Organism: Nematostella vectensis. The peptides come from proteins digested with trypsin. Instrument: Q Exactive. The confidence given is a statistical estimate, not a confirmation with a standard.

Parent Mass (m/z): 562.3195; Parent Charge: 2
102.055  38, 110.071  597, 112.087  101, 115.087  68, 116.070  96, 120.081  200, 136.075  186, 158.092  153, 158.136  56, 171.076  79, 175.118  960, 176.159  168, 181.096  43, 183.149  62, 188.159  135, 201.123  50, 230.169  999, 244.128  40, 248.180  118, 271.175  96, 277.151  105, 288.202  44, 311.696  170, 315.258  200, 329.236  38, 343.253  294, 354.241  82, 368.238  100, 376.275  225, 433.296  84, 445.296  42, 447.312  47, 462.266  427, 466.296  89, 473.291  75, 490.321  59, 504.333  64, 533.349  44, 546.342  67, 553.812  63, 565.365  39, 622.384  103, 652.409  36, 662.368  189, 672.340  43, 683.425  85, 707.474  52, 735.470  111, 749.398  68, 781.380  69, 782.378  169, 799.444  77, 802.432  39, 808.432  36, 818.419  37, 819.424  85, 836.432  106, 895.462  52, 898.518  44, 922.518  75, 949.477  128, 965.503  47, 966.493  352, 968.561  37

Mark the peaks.
175.118 [y1 +R] | 288.202 [y2 +I] | 462.266 [y4 +SS] | 781.380 [y7 +FGD] | 343.253 [b1 +[TMT6plex]-I] | 490.321 [b2 +F] | 662.368 [b4 +GD] | 749.398 [b5 +S] | 836.432 [b6 +S] | 158.092 [y1-NH3] | 271.175 [y2-NH3] | 818.419 [b6-H2O] | 315.258 [a1] | 808.432 [a6] | 112.087 [imm(R-NH3)] | 120.081 [imm(F)] | 230.169 [whole tag]

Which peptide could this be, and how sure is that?
[TMT6plex]-IFGDSSIR (95%)